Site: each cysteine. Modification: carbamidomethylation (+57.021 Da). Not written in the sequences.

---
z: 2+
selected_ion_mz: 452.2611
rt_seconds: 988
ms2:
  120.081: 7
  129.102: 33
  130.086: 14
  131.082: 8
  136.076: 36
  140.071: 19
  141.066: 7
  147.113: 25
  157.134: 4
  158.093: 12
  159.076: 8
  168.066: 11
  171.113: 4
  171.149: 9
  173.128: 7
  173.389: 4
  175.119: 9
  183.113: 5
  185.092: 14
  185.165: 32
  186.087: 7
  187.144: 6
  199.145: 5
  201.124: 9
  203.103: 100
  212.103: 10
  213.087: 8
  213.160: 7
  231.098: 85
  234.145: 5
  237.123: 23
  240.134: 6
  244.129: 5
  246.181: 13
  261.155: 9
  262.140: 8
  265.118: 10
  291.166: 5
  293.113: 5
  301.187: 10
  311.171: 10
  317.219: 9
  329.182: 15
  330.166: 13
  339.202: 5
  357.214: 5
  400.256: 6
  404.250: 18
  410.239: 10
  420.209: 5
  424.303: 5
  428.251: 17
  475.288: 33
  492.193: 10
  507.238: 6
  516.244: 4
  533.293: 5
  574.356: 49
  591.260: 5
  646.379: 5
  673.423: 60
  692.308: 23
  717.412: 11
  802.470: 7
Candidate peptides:
  TEVVASAVK - secure
Modifications: none
Molecular formula: C39H70N10O14
Monoisotopic mass: 902.5073 Da
Error: +0.4 ppm
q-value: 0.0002
Observed mass: 902.508 Da
Fragment annotation:
a2 203.103
b2 231.098
y7 673.423
y6 574.356
y1-H2O 129.102
y5 475.288
y1 147.113
y4 404.250
VASA internal 329.182
y1-NH3 130.086
b3 330.166
y2 246.181
VV-CO internal 171.149
y3 317.219
AS-CO internal 131.082
AS internal 159.076
b2-H2O 213.087
AS-H2O internal 141.066
y8 802.470
VV internal 199.145
VVAS internal 357.214
VA internal 171.113

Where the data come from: Sample conditions: organism: human gut microbiota; material: fecal microbes (stool). Proteolysis was carried out with trypsin. Mass spectrometer: Orbitrap Fusion. Fragmentation method: HCD.